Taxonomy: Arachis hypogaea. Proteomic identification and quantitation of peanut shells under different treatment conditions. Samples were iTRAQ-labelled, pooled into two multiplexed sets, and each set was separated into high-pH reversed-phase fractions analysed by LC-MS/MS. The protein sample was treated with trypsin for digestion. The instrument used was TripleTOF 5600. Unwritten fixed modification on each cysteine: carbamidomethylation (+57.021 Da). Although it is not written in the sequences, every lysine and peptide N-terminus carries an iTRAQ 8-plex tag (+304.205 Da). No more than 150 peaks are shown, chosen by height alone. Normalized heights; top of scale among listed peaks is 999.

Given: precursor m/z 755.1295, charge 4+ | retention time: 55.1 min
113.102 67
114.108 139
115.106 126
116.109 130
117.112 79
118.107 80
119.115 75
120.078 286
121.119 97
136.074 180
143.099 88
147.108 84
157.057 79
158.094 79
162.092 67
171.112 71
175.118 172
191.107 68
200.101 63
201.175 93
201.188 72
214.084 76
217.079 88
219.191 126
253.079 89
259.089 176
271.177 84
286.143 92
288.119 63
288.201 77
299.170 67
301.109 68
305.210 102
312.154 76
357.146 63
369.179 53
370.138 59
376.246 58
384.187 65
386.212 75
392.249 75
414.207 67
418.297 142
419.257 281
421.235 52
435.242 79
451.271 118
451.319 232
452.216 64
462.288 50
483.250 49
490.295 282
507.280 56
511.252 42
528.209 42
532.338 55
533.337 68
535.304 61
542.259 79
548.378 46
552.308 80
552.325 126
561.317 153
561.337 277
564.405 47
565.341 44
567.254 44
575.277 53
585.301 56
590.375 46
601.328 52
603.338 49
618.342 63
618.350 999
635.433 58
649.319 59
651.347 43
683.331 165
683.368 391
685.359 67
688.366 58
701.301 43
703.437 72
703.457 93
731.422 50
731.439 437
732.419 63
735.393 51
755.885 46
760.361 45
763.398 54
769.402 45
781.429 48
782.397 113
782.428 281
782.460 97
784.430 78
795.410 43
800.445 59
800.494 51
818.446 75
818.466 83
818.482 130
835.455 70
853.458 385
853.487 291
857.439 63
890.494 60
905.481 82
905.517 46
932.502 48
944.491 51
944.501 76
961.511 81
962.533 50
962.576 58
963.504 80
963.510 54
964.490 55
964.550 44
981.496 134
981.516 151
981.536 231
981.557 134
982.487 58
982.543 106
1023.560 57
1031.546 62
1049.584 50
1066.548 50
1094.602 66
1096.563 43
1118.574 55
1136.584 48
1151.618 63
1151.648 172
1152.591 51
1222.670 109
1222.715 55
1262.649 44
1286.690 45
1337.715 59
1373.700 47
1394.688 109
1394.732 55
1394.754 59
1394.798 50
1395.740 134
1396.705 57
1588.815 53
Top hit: NAAGISSGSSSADTIGDAGLQAVMTYLR
Estimated confidence: confident, 99%
Mods: only the fixed ones; Chemical formula: C119[13C]7H209N36[15N]O46S; Monoisotopic mass: 3016.5078 Da; Mass error: -6.3 ppm; Share of listed intensity explained: 46%; Bond coverage: 21 of 27; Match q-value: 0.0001; Neutral mass: 3016.489 Da; Order not fixed by the main ion series: S11-I15, G16-D17
Peak annotations: 113.102 reporter ion; 114.108 reporter ion; 115.106 reporter ion; 116.109 reporter ion; 117.112 reporter ion; 118.107 reporter ion; 119.115 reporter ion; 121.119 reporter ion; 136.074 imm(Y); 158.094 y1-NH3; 171.112 int GI; 175.118 y1; 200.101 int QA; 271.177 y2-NH3; 288.119 int ADT; 288.201 y2; 299.170 int GLQ; 305.210 whole tag; 419.257 b1; 451.271 y3; 462.288 a2; 490.295 b2; 533.337 a3; 552.308 y4; 561.337 b3; 601.328 b4-NH3; 618.350 b4; 683.368 y5; 703.437 a5; 731.439 b5; 782.428 y6; 800.445 b6-H2O; 818.466 b6; 835.455 y7-H2O; 853.458 y7; 905.481 b7; 944.501 b8-H2O; 962.533 b8; 963.510 y8-H2O; 964.490 y8-NH3; 981.516 y8; 1031.546 b9-H2O; 1094.602 y9; 1118.574 b10-H2O; 1136.584 b10; 1151.618 y10; 1222.670 y11; 1394.688 y13